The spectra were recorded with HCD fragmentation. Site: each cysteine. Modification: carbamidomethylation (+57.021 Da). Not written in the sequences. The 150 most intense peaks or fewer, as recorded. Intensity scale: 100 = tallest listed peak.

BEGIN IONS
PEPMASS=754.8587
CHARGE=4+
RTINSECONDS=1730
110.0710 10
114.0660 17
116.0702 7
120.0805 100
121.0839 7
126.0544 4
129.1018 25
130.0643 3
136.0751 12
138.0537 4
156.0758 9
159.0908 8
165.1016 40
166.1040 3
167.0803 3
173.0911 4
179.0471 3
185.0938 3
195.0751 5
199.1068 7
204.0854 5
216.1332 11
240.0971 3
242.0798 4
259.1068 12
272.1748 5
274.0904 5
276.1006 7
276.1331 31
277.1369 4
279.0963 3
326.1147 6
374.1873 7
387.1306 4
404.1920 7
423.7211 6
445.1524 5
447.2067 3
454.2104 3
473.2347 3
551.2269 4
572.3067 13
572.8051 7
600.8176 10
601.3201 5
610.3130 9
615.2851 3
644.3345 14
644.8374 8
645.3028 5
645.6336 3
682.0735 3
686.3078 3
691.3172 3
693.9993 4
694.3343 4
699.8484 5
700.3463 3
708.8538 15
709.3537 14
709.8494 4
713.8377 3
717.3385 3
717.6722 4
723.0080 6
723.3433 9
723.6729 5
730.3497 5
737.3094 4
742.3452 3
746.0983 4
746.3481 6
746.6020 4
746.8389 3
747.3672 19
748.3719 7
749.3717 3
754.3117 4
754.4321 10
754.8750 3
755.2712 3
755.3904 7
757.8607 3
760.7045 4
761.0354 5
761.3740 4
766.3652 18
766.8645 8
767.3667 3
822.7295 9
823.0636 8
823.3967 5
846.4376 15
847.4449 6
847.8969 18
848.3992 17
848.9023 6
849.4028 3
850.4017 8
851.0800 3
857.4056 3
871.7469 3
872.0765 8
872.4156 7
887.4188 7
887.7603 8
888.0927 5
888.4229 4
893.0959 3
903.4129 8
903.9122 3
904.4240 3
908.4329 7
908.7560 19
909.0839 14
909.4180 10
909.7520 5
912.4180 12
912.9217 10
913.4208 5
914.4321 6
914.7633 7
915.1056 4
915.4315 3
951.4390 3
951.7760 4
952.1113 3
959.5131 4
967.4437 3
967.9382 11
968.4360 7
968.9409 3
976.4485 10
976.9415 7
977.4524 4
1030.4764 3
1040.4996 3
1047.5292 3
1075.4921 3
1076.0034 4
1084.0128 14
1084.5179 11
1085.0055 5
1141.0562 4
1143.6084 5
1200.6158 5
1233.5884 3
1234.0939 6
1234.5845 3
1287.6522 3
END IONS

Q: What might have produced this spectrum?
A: FQQM[+15.9949]WISKQEYDESGPSIVHRKCF
Estimated probability: 99%

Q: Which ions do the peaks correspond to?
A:
mz,ion
120.0805,imm(F)
276.1331,b2
747.3672,y5
766.3652,y13++
847.8969,y14++
848.3992,y14++ isotope
708.8538,y12++
846.4376,y6
644.3345,y11++
1084.0128,y18++
709.3537,y12++ isotope
572.3067,y9++
136.0751,imm(Y)
259.1068,b2-NH3
912.4180,y15++
216.1332,internal-SK
1084.5179,y18++ isotope
967.9382,y16-NH3++
976.4485,y16++
912.9217,y15++ isotope
600.8176,y10++
110.0710,imm(H)
723.3433,y18+++ isotope
822.7295,y20+++
610.3130,y4
823.0636,y20+++ isotope
159.0908,imm(W)
644.8374,y11++ isotope
903.4129,y15-H2O++
850.4017,b6
872.0765,y21+++ isotope
766.8645,y13++ isotope
121.0839,imm(F) isotope
914.7633,y22+++ isotope
872.4156,y21+++ 2nd isotope
968.4360,y16-NH3++ isotope
976.9415,y16++ isotope
748.3719,y5 isotope
572.8051,y9++ isotope
374.1873,y5++
276.1006,internal-QM[+15.9949]
404.1920,b3
914.4321,y22+++
847.4449,y6 isotope
848.9023,y14++ 2nd isotope
326.1147,y2
723.0080,y18+++
1234.0939,y20++ isotope
423.7211,y6++
601.3201,y10++ isotope
913.4208,y15++ 2nd isotope
1200.6158,y10
1143.6084,y9
730.3497,y5-NH3
823.3967,y20+++ 2nd isotope
699.8484,y12-H2O++
723.6729,y18+++ 2nd isotope
761.0354,y19+++ isotope
709.8494,y12++ 2nd isotope
760.7045,y19+++
915.1056,y22+++ 2nd isotope
277.1369,b2 isotope
693.9993,y17+++
761.3740,y19+++ 2nd isotope
737.3094,b5
694.3343,y17+++ isotope
959.5131,y7
551.2269,b4
967.4437,y16-H2O++
903.9122,y15-H2O++ isotope
1233.5884,y20++
700.3463,y12-H2O++ isotope
767.3667,y13++ 2nd isotope
1287.6522,y11
447.2067,internal-M[+15.9949]WI
1040.4996,y17++
454.2104,y3
473.2347,internal-SKQE
1075.4921,y18-NH3++
749.3717,y5 2nd isotope
849.4028,y14++ 3rd isotope
757.8607,y13-NH3++
871.7469,y21+++
279.0963,internal-YD
968.9409,y16-NH3++ 2nd isotope

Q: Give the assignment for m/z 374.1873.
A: The peak at m/z 374.1873 is y5++: the last 5 residues (HRKCF), charge 2+.

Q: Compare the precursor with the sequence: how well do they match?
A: With a calculated m/z of 754.8575, the error comes to +1.6 ppm.